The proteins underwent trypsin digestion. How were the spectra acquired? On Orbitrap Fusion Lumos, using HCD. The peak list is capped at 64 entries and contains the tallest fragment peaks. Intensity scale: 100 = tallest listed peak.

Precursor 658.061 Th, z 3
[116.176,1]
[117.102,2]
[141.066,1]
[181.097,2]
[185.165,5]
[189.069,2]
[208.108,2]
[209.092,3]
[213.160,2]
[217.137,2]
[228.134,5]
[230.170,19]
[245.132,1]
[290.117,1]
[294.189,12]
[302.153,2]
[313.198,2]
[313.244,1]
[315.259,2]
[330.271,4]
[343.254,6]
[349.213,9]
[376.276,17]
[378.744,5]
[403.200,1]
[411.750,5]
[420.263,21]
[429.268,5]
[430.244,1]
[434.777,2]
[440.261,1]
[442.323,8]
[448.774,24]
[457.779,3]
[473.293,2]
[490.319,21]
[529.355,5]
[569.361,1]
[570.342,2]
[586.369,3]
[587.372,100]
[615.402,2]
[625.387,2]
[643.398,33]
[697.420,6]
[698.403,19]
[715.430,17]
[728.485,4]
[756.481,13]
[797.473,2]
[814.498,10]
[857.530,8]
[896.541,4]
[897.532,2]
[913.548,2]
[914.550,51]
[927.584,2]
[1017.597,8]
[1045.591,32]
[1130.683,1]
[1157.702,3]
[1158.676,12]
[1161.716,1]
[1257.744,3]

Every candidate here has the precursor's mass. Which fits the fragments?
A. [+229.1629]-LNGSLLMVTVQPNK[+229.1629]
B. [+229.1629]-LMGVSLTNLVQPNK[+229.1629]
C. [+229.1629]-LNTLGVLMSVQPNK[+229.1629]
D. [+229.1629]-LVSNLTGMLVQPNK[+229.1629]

(D)
In terms of matched b and y ions, the counts are 9 for A, 11 for B, 9 for C and 17 for D.

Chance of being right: 0.99
Ions assigned:
185.17	internal LV-28
189.07	internal GM
213.16	internal LV
217.14	internal ML-28
228.13	internal NL
230.17	whole tag
245.13	internal ML
290.12	internal TGM
294.19	y3^2+
302.15	internal GML
315.26	a1
343.25	b1
376.28	y1
403.20	internal LTGM
442.32	b2
473.29	y2-17
490.32	y2
529.36	b3
569.36	y3-18
570.34	y3-17
587.37	y3
615.40	a4
625.39	b4-18
643.40	b4
697.42	y4-18
698.40	y4-17
715.43	y4
728.49	a5
756.48	b5
797.47	y5-17
814.50	y5
857.53	b6
896.54	b7-18
897.53	b7-17
914.55	b7
927.58	y6
1017.60	a8
1045.59	b8
1130.68	a9
1158.68	b9
1257.74	b10